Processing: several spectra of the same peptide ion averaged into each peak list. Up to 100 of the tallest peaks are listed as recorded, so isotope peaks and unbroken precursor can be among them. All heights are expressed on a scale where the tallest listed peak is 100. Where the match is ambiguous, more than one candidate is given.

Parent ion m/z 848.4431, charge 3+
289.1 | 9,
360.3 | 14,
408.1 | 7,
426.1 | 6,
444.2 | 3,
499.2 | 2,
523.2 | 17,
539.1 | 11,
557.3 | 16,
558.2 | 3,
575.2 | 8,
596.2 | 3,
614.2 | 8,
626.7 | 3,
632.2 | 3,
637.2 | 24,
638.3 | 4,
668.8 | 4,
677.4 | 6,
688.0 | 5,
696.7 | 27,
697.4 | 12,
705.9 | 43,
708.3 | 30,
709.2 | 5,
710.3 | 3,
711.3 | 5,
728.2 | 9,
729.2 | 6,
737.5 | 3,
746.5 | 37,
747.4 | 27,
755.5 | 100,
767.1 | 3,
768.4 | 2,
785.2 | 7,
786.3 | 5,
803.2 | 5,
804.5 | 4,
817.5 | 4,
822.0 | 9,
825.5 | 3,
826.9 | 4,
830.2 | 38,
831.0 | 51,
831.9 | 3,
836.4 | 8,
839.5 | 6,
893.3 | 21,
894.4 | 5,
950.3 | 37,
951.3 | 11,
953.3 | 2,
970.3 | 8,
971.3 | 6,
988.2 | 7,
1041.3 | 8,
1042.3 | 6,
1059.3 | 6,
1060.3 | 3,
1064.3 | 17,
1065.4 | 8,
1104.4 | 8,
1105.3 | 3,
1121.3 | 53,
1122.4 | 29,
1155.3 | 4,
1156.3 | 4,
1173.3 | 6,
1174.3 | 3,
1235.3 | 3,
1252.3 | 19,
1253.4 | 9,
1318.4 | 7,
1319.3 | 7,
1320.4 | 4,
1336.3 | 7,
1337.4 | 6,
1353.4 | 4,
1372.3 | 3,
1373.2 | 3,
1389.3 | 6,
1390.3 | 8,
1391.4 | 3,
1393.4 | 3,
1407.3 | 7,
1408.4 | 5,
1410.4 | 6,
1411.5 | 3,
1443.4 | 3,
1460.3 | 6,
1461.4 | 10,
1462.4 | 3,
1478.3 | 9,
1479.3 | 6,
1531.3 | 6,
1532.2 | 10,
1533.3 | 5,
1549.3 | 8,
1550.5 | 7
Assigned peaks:
| m/z | ion |
|---|---|
| 289.1 | y3 +AAK |
| 360.3 | y4 +A |
| 523.2 | y5 +Y |
| 637.2 | y6 +N |
| 708.3 | y7 +A |
| 836.4 | y8 +Q |
| 893.3 | y9 +G |
| 950.3 | y10 +G |
| 1064.3 | y11 +N |
| 1121.3 | y12 +G |
| 1252.3 | y13 +M |
| 626.7 | y13(2+) |
| 1353.4 | y14 +T |
| 677.4 | y14(2+) |
| 1410.4 | y15 +G |
| 705.9 | y15(2+) |
| 755.5 | y16(2+) +V |
| 1104.4 | y12-NH3 |
| 696.7 | y15-H2O(2+) |
| 746.5 | y16-H2O(2+) or b23-H2O(3+) |
| 638.3 | y6 13C |
| 709.2 | y7 13C |
| 894.4 | y9 13C |
| 951.3 | y10 13C |
| 1065.4 | y11 13C |
| 1105.3 | y12-NH3 13C |
| 1122.4 | y12 13C |
| 1253.4 | y13 13C |
| 1411.5 | y15 13C |
Peptide: HGRIITIGSVVGTMGNGGQANYAAAK
How sure: very strong
Other possibilities: none
Mods: none | Matched intensity: 53% | Cleavages seen: 14 of 25 | Taxon: Escherichia coli

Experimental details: Sample source (organism): Escherichia coli. Which fragmentation method? CID. Fragment m/z values are accurate only to about 0.5.